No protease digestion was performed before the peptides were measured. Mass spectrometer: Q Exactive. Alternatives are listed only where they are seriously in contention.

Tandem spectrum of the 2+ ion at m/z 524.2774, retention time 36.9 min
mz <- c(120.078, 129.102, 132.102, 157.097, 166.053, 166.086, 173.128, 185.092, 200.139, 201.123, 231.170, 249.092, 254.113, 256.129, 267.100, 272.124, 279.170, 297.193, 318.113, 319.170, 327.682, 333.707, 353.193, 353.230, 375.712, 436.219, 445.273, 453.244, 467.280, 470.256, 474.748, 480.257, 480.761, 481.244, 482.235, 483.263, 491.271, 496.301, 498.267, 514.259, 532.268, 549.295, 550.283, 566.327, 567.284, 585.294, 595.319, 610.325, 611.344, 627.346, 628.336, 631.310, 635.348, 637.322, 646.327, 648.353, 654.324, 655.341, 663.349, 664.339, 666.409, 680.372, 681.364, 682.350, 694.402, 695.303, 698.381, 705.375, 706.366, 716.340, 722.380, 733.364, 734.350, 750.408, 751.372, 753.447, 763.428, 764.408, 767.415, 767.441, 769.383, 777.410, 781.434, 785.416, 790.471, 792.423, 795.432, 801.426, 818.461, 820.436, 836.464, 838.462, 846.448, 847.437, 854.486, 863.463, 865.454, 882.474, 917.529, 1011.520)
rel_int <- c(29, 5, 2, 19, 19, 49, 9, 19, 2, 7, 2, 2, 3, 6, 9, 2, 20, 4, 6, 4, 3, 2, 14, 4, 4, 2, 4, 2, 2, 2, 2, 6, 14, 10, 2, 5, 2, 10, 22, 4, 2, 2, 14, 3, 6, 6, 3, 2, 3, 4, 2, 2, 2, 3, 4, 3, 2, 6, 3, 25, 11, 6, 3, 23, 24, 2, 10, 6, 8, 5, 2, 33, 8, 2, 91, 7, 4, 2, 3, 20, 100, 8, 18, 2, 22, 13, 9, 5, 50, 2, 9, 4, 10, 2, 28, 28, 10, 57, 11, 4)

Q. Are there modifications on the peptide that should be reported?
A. Nope.

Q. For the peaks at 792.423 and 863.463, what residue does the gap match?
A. The spacing comes out at 71.040. That corresponds to alanine (A), residue mass 71.037.

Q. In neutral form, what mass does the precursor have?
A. In daltons, 1046.540, from (m/z − 1.00728) × 2.

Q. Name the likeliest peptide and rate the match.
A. SPAKNPSSLF
Estimated probability: 0.99

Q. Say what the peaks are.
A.
  166.086 y(1)
  279.170 y(2)
  550.283 y(5)
  792.423 y(7)
  863.463 y(8)
  480.761 y(9)++
  185.092 b(2)
  256.129 b(3)
  498.267 b(5)
  595.319 b(6)
  682.350 b(7)
  769.383 b(8)
  882.474 b(9)
  480.257 b(5)-H2O
  481.244 b(5)-NH3
  751.372 b(8)-H2O
  157.097 a(2)
  173.128 internal SL-CO
  200.139 internal AK
  201.123 internal SL
  254.113 internal PSS-H2O
  272.124 internal PSS
  297.193 internal PAK